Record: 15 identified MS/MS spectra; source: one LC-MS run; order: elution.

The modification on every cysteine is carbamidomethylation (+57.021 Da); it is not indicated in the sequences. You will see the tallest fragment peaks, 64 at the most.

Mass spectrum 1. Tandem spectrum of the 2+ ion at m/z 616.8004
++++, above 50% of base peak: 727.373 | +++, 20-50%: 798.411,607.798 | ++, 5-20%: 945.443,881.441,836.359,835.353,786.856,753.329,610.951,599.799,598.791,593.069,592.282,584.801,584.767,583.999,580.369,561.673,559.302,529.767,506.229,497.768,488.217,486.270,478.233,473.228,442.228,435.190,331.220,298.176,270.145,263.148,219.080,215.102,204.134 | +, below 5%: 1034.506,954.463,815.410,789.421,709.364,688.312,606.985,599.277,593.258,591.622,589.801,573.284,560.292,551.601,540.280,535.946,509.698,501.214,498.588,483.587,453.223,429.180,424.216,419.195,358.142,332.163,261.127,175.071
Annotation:
  175.071 b2
  204.134 y2
  219.080 internal-M(+15.99)A
  261.127 internal-LM(+15.99)
  270.145 b3-H2O
  332.163 internal-LM(+15.99)A
  419.195 internal-SLM(+15.99)A
  435.190 b4
  442.228 b5-CH4SO
  473.228 y11^2+
  478.233 a5
  486.270 y6
  488.217 b5-H2O
  497.768 y12-CH4SO^2+
  506.229 b5
  529.767 y12^2+
  573.284 y13^2+
  584.801 parent-CH4SO^2+
  607.798 parent-H2O^2+
  709.364 y9-H2O
  727.373 y9
  798.411 y10
  881.441 y11-CH4SO
  945.443 y11
Ranking: {"SSLM(+15.99)APGSGGPAGK": "99%"}
Formula: C50H85N15O19S
Species: Toxoplasma gondii

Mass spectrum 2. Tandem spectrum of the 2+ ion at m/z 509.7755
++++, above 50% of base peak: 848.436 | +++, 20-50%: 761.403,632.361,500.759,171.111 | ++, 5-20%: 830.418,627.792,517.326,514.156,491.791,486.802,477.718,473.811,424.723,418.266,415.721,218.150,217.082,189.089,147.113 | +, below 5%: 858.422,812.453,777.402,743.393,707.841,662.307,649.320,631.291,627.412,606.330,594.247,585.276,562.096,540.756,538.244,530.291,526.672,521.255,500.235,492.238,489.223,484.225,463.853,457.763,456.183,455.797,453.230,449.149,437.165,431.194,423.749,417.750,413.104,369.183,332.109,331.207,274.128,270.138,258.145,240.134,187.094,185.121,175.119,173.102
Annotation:
  147.113 y1
  171.111 b2
  217.082 internal-SE
  218.150 y2
  240.134 b3-H2O
  258.145 b3
  332.109 internal-SED
  418.266 y4
  424.723 y8^2+
  632.361 y6
  743.393 y7-H2O
  761.403 y7
  830.418 y8-H2O
  848.436 y8
Ranking: {"GLSEDVSIAK": "99%"}
Formula: C43H75N11O17

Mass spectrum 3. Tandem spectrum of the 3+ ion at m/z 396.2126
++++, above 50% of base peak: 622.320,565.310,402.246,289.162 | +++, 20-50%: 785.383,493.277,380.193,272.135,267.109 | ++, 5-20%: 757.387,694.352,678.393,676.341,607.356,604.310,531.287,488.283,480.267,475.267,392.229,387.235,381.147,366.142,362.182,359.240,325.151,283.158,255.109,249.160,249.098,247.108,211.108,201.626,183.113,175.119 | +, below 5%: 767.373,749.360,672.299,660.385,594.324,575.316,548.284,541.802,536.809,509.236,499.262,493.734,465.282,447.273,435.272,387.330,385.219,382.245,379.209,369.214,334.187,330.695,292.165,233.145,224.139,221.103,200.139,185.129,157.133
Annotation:
  175.119 y1
  201.626 y3^2+
  249.098 b2-H2O
  267.109 b2
  272.135 y2-NH3
  283.158 y4^2+
  289.162 y2
  362.182 b3-H2O
  380.193 b3
  385.219 y3-NH3
  402.246 y3
  465.282 a4
  475.267 b4-H2O
  493.277 b4
  548.284 y4-NH3
  565.310 y4
  594.324 a5
  604.310 b5-H2O
  622.320 b5
  676.341 y5-H2O
  694.352 y5
  757.387 a6
  767.373 b6-H2O
  785.383 b6
Ranking: {"EHILEYINR": "99%"}
Formula: C53H83N15O16
Species: Toxoplasma gondii

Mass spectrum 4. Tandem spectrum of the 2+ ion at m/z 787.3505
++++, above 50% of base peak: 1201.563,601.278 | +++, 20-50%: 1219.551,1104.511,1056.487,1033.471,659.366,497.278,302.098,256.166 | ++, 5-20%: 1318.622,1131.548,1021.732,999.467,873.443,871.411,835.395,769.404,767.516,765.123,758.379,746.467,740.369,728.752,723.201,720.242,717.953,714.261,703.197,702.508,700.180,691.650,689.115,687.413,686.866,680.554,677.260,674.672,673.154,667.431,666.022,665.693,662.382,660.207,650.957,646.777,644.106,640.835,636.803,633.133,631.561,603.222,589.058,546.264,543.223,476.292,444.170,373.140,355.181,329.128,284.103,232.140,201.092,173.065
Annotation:
  232.140 y2
  302.098 b3
  329.128 internal-PAC
  543.223 internal-PACDV
  546.264 y5
  636.803 y12^2+
  873.443 y8
  1033.471 y9
  1104.511 y10
  1201.563 y11
Ranking: {"DGEAPACDVLQADGR": "99%"}
Formula: C62H100N20O26S
Species: Toxoplasma gondii

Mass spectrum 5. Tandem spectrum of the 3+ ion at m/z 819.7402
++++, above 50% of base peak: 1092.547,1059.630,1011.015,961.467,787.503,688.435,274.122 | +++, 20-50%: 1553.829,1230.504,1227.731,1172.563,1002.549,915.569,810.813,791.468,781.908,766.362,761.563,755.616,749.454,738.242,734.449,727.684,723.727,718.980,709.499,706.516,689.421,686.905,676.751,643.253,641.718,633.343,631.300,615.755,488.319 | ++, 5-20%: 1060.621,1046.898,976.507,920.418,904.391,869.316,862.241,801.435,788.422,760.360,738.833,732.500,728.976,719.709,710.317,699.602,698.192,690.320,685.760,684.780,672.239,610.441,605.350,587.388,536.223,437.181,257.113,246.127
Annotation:
  246.127 a2
  274.122 b2
  437.181 b3
  488.319 y4
  587.388 y5
  605.350 y12-H2O^2+
  615.755 b10^2+
  688.435 y6
  787.503 y7
  915.569 y8
  1011.015 y19^2+
  1092.547 y20^2+
  1172.563 y21^2+
  1230.504 b10
  1553.829 y15
Ranking: {"LCYVCAHPDNPAGSQVTVITVR": "99%"}
Formula: C105H169N31O33S2
Species: Toxoplasma gondii

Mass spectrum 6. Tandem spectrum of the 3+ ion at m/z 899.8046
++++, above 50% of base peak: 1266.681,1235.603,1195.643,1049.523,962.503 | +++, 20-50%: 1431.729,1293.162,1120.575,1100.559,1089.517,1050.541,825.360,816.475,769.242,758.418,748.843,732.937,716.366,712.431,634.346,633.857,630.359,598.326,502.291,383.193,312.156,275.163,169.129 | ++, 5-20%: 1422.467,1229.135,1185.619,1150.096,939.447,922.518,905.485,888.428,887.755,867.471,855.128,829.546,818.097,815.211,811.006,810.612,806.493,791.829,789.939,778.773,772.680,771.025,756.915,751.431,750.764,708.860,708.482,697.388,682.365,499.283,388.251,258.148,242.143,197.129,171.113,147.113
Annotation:
  147.113 y1
  171.113 b2
  197.129 internal-PV
  258.148 y2-NH3
  312.156 internal-PVD
  383.193 internal-DAPV
  388.251 y3
  499.283 b6
  502.291 y4
  598.326 b13^2+
  630.359 y5
  682.365 b15^2+
  716.366 y13^2+
  758.418 y6
  888.428 y17^2+
  905.485 y7
  962.503 y8
  1049.523 y9
  1120.575 y10
  1195.643 b13
  1235.603 y11
  1266.681 b14
  1431.729 y13
Ranking: {"LGASAVGRPLASDAPVDASGFQQNIQK": "99%"}
Formula: C116H189N35O39
Species: Toxoplasma gondii

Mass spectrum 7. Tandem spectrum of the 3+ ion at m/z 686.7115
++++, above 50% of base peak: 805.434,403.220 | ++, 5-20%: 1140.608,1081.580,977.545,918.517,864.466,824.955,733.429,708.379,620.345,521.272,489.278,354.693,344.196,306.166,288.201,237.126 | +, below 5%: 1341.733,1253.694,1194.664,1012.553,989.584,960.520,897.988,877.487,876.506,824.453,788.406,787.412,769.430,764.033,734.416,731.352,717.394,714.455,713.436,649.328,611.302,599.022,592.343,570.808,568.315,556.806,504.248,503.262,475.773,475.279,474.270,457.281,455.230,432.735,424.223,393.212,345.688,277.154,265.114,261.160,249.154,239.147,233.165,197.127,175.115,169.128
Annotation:
  197.127 internal-PV
  233.165 internal-FI-CO
  237.126 a2
  261.160 internal-FI
  277.154 internal-IY
  288.201 y2
  306.166 y5^2+
  344.196 internal-PVF
  345.688 y6-H2O^2+
  354.693 y6^2+
  393.212 b3
  403.220 y7^2+
  424.223 b7-NH3^2+
  432.735 b7^2+
  457.281 internal-PVFI
  474.270 y4
  489.278 b8^2+
  503.262 b4-H2O
  504.248 b4-NH3
  521.272 b4
  570.808 b9^2+
  620.345 internal-PVFIY
  708.379 y6
  717.394 b6
  733.429 internal-PVFIYI
  769.430 y13^2+
  788.406 y7-NH3
  805.434 y7
  824.453 y14-H2O^2+
  864.466 b7
  918.517 y8
  960.520 b8-NH3
  977.545 b8
  1081.580 y9
  1140.608 b9
  1194.664 y10
  1253.694 b10
  1341.733 y11
Ranking: {"TYKQPVFIYIPPHGELR": "99%"}
Formula: C99H148N24O24
Species: Toxoplasma gondii

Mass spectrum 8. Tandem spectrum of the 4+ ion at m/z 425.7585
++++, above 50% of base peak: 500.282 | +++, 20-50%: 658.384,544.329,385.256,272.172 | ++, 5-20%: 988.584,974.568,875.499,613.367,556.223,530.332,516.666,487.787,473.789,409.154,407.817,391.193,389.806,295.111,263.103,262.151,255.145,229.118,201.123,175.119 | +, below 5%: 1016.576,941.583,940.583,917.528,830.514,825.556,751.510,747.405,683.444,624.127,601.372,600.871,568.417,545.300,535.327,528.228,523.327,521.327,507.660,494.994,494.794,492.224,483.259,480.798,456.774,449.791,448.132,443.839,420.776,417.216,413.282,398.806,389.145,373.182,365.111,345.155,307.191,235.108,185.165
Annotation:
  175.119 y1
  201.123 internal-LD-CO
  229.118 internal-LD
  235.108 internal-FS
  255.145 y2-NH3
  263.103 internal-DF
  272.172 y2
  385.256 y3
  483.259 y4-NH3
  487.787 b9^2+
  500.282 y4
  535.327 b10-H2O^2+
  544.329 b10^2+
  568.417 b5
  600.871 b11^2+
  601.372 b11^2+ isotope
  613.367 y5
  658.384 b12^2+
  683.444 b6
  830.514 b7
  974.568 b9
Ranking: {"VKKIVDFSGLLDLPR": "99%"}
Formula: C79H134N20O21
Species: Toxoplasma gondii

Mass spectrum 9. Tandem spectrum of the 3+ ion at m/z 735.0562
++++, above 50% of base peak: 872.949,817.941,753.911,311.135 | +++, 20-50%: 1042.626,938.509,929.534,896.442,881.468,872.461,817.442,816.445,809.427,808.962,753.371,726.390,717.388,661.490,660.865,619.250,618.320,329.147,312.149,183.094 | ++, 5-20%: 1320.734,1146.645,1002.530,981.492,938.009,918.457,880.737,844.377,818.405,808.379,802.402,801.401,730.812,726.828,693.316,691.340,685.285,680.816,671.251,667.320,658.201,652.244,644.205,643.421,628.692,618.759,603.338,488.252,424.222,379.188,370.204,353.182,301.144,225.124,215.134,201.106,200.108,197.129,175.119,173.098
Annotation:
  175.119 y1
  311.135 b3-H2O
  329.147 b3
  424.222 b4-H2O
  618.320 y5
  717.388 y6
  817.442 y13^2+
  817.941 y13^2+ isotope
  872.461 y14-H2O^2+
  872.949 y14-NH3^2+
  881.468 y14^2+
  929.534 y8
  938.009 y15^2+
  1042.626 y9
Ranking: {"EAQLQQWNYLLVVGEKER": "99%"}
Formula: C99H155N27O30
Species: Toxoplasma gondii

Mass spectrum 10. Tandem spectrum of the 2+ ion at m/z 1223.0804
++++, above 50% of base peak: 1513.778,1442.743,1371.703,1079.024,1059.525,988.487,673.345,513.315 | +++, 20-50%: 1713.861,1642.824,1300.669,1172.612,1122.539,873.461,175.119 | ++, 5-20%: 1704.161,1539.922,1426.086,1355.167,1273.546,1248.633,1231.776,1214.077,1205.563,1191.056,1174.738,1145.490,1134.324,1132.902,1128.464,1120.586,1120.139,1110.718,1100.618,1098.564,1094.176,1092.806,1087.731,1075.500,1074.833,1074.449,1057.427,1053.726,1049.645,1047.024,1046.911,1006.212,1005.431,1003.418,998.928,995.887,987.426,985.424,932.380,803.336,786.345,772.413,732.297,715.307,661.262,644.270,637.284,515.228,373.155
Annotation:
  175.119 y1
  373.155 internal-PQM(+15.99)
  513.315 y4
  515.228 internal-PQM(+15.99)AA
  644.270 internal-PQM(+15.99)AAE
  661.262 b6
  673.345 y5
  732.297 b7
  772.413 y6
  803.336 b8
  873.461 y7
  932.380 b9
  988.487 y8
  1003.418 b10
  1047.024 y20-CH4SO^2+
  1057.427 b11-NH3
  1059.525 y9
  1074.449 b11
  1079.024 y20^2+
  1122.539 y21^2+
  1128.464 b12-NH3
  1145.490 b12
  1172.612 y10
  1214.077 parent-H2O^2+
  1273.546 b13
  1300.669 y11
  1371.703 y12
  1442.743 y13
  1513.778 y14
  1642.824 y15
  1713.861 y16
Ranking: {"NSSPQM(+15.99)AAEAAAQLADTVCPQIR": "99%"}
Formula: C99H165N31O37S2
Species: Toxoplasma gondii

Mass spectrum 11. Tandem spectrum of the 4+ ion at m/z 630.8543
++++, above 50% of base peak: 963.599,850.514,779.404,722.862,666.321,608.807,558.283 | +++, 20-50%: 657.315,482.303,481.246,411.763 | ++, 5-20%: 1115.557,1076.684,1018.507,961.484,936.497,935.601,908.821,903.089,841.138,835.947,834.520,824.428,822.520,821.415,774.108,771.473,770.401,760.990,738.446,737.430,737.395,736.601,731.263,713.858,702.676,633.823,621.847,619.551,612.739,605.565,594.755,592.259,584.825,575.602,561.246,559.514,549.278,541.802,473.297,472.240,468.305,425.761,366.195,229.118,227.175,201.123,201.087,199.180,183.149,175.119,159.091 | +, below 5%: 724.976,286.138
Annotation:
  175.119 y1
  199.180 internal-LL-CO
  201.087 b2
  201.123 internal-ID-CO
  227.175 internal-LL
  229.118 internal-ID
  425.761 b8^2+
  472.240 y8-H2O^2+
  473.297 b9-H2O^2+
  481.246 y8^2+
  482.303 b9^2+
  549.278 y10-H2O^2+
  558.283 y10^2+
  608.807 y11^2+
  657.315 y12-H2O^2+
  666.321 y12^2+
  713.858 y13-H2O^2+
  722.862 y13^2+
  737.395 y6
  737.430 b7
  770.401 y14-H2O^2+
  774.108 y21^3+
  779.404 y14^2+
  822.520 a8
  824.428 y7
  835.947 y15^2+
  850.514 b8
  935.601 a9
  961.484 y8
  963.599 b9
  1018.507 y9
  1076.684 b10
  1115.557 y10
Ranking: {"AELRLPGLLIIDTPGHSSFTNLR": "99%"}
Formula: C113H186N32O33
Species: Toxoplasma gondii

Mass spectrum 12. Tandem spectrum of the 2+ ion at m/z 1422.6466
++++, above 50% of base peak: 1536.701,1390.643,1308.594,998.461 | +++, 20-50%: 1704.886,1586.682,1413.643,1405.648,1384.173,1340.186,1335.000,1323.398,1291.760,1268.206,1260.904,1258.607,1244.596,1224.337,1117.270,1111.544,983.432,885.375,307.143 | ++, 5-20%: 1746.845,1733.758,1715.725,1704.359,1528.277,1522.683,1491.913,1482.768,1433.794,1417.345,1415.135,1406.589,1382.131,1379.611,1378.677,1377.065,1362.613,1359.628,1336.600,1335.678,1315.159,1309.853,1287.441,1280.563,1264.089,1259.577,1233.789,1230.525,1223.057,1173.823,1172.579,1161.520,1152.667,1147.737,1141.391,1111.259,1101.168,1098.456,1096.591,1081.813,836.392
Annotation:
  307.143 y2
  836.392 y7
  885.375 b7
  983.432 y8
  998.461 b8
  1098.456 y9
  1111.544 b9
  1161.520 y19-H2O^2+
  1244.596 y11-CH4SO
  1258.607 b10
  1308.594 y11
  1359.628 y12-CH4SO
  1390.643 parent-CH4SO^2+
  1406.589 y12-NH3
  1413.643 parent-H2O^2+
  1522.683 y13-CH4SO
  1536.701 b12
  1586.682 y13
  1715.725 y14-H2O
  1733.758 y14
  1746.845 b14
Ranking: {"FIDEHNELLFYDPLDM(+15.99)SSQNICK": "90%"}
Formula: C125H186N30O42S2
Species: Toxoplasma gondii

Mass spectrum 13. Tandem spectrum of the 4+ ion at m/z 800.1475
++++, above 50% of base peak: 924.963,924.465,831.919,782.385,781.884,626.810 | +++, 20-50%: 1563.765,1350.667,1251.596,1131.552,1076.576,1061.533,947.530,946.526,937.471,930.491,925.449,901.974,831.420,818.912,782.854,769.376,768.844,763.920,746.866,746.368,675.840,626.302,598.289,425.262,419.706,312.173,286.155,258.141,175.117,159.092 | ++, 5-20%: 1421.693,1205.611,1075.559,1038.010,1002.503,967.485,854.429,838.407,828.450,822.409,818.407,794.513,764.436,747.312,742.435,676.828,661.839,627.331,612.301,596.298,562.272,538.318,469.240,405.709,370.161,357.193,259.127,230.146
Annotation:
  159.092 Imm-W
  175.117 y1
  230.146 b2
  312.173 y2
  357.193 internal-WVA
  419.706 b8^2+
  425.262 y3
  469.240 b9^2+
  562.272 b11^2+
  626.302 b13^2+
  675.840 b14^2+
  742.435 y6
  746.368 y13^2+
  746.866 y13^2+ isotope
  781.884 y14^2+
  782.385 y14^2+ isotope
  818.407 b16^2+
  822.409 y15-H2O^2+
  831.420 y15^2+
  831.919 y15^2+ isotope
  838.407 b8
  924.465 y16^2+
  924.963 y16^2+ isotope
  937.471 b9
  946.526 y8
  1002.503 y18^2+
  1038.010 y19^2+
  1075.559 y9
  1251.596 b13
  1350.667 b14
Ranking: {"TKAGEHDVVGEAGVWVAASEEEFGGFIIHR": "99%"}
Formula: C143H213N39O45
Species: Toxoplasma gondii

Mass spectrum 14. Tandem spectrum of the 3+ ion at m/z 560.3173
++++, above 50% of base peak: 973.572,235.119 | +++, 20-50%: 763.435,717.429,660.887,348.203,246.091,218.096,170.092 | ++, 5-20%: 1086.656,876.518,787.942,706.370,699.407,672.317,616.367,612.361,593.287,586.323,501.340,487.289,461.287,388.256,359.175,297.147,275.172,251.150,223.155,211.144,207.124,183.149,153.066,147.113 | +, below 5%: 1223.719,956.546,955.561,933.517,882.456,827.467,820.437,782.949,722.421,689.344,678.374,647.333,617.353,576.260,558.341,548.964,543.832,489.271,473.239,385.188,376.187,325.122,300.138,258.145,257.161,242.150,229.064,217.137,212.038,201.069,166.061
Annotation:
  147.113 y1
  183.149 internal-IP-CO
  207.124 internal-PH-CO
  211.144 internal-IP
  218.096 a2
  223.155 internal-HI-CO
  229.064 b2-NH3
  235.119 internal-PH
  242.150 internal-LQ
  246.091 b2
  251.150 internal-HI
  257.161 y2-H2O
  258.145 y2-NH3
  275.172 y2
  297.147 b5^2+
  348.203 internal-IPH
  359.175 b3
  376.187 internal-IFD
  388.256 y3
  461.287 internal-IPHI
  473.239 internal-PIFD
  487.289 y8^2+
  489.271 internal-IFDL
  501.340 y4
  543.832 y9^2+
  558.341 internal-PHIPI
  576.260 b5-NH3
  586.323 internal-PIFDL
  593.287 b5
  612.361 y10^2+
  616.367 y5
  660.887 y11^2+
  678.374 a6
  689.344 b6-NH3
  699.407 internal-PIFDLL
  706.370 b6
  717.429 y12^2+
  763.435 y6
  782.949 y13^2+
  876.518 y7
  955.561 y8-H2O
  956.546 y8-NH3
  973.572 y8
  1086.656 y9
  1223.719 y10
Ranking: {"NMIPHIPIFDLLQK": "99%"}
Formula: C79H127N19O19S
Species: Toxoplasma gondii

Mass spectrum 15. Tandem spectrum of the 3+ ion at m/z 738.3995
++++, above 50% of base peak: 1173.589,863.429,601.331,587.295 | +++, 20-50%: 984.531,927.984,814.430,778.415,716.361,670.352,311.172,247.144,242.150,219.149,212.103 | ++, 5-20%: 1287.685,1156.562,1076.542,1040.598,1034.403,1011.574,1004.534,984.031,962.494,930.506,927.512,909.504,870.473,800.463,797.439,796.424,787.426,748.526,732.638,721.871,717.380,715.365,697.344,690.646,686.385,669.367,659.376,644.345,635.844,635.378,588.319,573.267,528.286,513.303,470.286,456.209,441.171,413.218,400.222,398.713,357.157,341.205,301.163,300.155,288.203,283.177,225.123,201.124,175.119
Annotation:
  175.119 y1
  201.124 internal-TV
  212.103 internal-PN
  219.149 internal-VF-CO
  225.123 b2-NH3
  242.150 b2
  247.144 internal-VF
  288.203 y2
  311.172 internal-PNV
  400.222 y3-NH3
  573.267 internal-PNVFD
  587.295 y10^2+
  601.331 y5
  715.365 b7
  716.361 y6
  796.424 b8-H2O
  814.430 b8
  863.429 y7
  870.473 y16-H2O^2+
  909.504 b9-H2O
  927.512 b9
  927.984 y17-H2O^2+
  962.494 y8
  1040.598 b10
  1076.542 y9
  1156.562 y10-NH3
  1173.589 y10
Ranking: {"LQVDGTTVLLPNVFDPSELR": "99%"}
Formula: C99H161N25O32
Species: Toxoplasma gondii

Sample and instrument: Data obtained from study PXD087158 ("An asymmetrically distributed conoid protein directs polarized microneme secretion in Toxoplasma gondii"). Taxonomy: Toxoplasma gondii ME49. Biotinylated proteins enriched on streptavidin magnetic beads, separated by SDS-PAGE, in-gel reduced, alkylated and trypsin-digested; peptides analysed by LC-MS/MS on Orbitrap Astral and Orbitrap Eclipse. Sample details: extract: streptavidin enrichment of biotinylated proteins, in-gel tryptic digest. The sample was digested using trypsin.